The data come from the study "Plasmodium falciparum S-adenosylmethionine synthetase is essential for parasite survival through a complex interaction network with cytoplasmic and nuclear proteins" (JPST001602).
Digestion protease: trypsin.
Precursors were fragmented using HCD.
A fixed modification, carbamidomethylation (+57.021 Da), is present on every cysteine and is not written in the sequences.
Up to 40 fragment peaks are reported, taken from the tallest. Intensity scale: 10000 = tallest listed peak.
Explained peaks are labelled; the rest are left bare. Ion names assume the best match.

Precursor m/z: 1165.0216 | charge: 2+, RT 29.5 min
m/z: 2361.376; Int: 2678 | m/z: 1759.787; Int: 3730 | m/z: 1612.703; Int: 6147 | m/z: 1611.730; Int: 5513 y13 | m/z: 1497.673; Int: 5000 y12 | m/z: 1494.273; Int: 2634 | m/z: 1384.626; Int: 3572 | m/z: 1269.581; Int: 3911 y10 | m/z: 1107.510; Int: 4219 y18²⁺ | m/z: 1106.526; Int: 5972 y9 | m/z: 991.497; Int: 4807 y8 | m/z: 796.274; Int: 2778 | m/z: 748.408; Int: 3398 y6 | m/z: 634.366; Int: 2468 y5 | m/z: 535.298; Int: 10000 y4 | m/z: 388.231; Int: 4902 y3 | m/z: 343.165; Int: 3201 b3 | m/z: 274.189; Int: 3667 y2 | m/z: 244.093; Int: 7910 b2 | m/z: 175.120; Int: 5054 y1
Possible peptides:
1. DQVNNFNNNYDQDNVFNVR | near certain, 99%
Mods: none
Molecular formula: C98H141N31O36
Matched intensity: 76%
Stretches of unproven order: N4-F6, Q12-D13